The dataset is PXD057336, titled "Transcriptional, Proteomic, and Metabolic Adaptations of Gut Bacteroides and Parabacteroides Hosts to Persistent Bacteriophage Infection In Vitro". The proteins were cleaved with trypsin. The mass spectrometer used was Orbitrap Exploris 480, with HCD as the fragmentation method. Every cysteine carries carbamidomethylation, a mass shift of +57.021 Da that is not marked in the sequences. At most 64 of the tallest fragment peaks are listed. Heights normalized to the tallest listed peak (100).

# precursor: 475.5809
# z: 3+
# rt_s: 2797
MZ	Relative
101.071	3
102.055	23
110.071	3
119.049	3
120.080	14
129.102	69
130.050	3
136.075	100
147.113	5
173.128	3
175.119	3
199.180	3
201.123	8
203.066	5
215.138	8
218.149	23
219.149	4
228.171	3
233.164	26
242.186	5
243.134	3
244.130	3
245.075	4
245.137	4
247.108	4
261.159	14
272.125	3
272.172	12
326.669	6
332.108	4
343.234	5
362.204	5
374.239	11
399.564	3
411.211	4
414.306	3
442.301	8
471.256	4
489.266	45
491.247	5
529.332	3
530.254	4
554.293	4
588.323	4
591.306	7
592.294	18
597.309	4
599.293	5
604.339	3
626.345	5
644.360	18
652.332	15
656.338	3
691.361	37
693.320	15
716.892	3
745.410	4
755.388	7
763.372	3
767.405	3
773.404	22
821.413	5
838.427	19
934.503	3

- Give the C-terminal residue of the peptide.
  It is alanine (A).

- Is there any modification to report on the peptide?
  Yes, report deamidation on N9.

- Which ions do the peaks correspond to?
  218.15	y2
374.24	y4
489.27	y5
245.14	y5++
652.33	y6
326.67	y6++
242.19	b2
343.23	b3
442.30	b4
529.33	b5
644.36	b6
773.40	b7
201.12	y2-NH3
626.35	b6-H2O
755.39	b7-H2O
414.31	a4
745.41	a7
203.07	internal SD
215.14	internal LT
228.17	internal VK
245.08	internal DE
272.13	internal N[Deamidated]GV
332.11	internal SDE
102.06	Imm-E
136.08	Imm-Y

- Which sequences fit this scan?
  KLTVSDEYN[Deamidated]GVKA, very strong

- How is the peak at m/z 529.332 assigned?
  The peak at m/z 529.332 is assigned to b5, which represents the first 5 residues (KLTVS), charge 1+.

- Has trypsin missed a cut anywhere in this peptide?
  Yes: after K1 and K12 (2 in all).

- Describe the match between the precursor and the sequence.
  The expected m/z is 475.5804, making the error +1.0 ppm.

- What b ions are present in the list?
  b2, b3, b4, b5, b6 and b7.